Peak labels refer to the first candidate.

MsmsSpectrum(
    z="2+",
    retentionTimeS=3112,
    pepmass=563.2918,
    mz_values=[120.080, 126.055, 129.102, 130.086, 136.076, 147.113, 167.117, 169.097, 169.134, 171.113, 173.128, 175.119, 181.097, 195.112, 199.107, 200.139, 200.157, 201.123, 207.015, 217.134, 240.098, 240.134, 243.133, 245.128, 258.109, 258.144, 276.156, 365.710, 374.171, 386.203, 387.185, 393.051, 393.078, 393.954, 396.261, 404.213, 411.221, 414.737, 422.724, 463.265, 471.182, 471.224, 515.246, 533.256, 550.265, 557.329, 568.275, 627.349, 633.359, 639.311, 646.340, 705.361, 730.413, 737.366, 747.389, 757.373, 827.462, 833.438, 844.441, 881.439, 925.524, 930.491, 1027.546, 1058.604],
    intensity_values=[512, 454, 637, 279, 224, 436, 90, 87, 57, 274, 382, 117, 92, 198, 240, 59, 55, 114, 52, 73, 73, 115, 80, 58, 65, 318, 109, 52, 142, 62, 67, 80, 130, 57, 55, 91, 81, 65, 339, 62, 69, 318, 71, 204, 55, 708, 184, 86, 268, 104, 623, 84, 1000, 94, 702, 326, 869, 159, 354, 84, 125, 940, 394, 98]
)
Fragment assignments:
y1-H2O: 129.102
y1-NH3: 130.086
y1: 147.113
y2-H2O: 258.144
y2: 276.156
y3-H2O: 386.203
y3-NH3: 387.185
y3: 404.213
y7²⁺: 422.724
y4-H2O: 515.246
y4: 533.256
y5: 646.340
y6: 747.389
y7: 844.441
What it could be:
  [Gln->pyro-Glu]-QGLPTIEQEK | 0.99
Modifications: cyclisation to pyroglutamate on the N-terminus
Chemical formula: C49H80N12O18
Calculated monoisotopic mass: 1124.5714 Da
Error: -2.0 ppm
Cleavages seen: 7 of 9
Protein's organism: Schistosoma mansoni
Observed mass: 1124.569 Da

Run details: The biological source of the sample is Schistosoma mansoni. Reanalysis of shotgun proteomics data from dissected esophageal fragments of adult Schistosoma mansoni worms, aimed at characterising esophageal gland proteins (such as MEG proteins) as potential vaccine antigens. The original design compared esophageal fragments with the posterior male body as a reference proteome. Sample details: material: esophageal fragment of adult worm; time: adult, 45 days after mouse infection. Digestion of the proteins employed trypsin. Acquired on Q Exactive HF.